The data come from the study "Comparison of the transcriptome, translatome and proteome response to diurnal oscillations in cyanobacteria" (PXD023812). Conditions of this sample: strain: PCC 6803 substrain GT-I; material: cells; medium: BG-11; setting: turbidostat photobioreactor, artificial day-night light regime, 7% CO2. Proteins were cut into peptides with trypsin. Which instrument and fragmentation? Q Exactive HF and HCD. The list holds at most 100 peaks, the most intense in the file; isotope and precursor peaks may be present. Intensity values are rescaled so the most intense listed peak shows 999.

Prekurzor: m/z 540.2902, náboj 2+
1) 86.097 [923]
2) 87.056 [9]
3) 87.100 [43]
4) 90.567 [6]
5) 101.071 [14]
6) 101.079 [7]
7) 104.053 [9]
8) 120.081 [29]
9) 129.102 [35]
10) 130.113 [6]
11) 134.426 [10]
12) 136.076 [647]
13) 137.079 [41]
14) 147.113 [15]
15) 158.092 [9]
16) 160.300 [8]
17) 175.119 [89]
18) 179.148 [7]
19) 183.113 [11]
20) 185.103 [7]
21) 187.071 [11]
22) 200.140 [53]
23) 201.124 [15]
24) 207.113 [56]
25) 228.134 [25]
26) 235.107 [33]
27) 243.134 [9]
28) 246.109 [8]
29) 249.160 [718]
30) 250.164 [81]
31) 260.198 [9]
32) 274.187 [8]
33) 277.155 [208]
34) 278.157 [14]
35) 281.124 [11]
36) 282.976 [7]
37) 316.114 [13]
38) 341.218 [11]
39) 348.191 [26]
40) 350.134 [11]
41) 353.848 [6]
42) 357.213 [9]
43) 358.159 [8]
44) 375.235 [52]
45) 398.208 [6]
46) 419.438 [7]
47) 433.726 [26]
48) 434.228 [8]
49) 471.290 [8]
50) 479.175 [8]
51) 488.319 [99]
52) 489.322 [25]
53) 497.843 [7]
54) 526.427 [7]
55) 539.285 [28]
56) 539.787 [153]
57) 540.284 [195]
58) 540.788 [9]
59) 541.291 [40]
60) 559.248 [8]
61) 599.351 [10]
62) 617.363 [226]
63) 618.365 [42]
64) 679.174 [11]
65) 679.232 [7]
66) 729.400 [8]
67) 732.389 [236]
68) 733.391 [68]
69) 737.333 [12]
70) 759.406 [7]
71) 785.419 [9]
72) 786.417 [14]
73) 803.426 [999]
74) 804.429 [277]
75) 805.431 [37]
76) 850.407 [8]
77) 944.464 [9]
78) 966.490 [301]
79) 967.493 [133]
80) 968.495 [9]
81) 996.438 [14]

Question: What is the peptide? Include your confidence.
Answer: IYADELTVR, 99%

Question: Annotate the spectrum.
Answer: L/I immonium 86.097 | L/I immonium isotope 87.100 | Y immonium 136.076 | Y immonium isotope 137.079 | y1-NH3 158.092 | y1 175.119 | internal TV-H2O 183.113 | internal AD 187.071 | internal TV 201.124 | internal YA-CO 207.113 | internal YA 235.107 | internal EL 243.134 | a2 249.160 | a2 isotope 250.164 | y2 274.187 | b2 277.155 | b2 isotope 278.157 | internal ADE 316.114 | b3 348.191 | internal YAD 350.134 | internal DEL 358.159 | y3 375.235 | y4-NH3 471.290 | internal YADE 479.175 | y4 488.319 | y4 isotope 489.322 | y5-H2O 599.351 | y5 617.363 | y5 isotope 618.365 | y6 732.389 | y6 isotope 733.391 | y7-H2O 785.419 | y7 803.426 | y7 isotope 804.429 | y7 2nd isotope 805.431 | y8 966.490 | y8 isotope 967.493 | y8 2nd isotope 968.495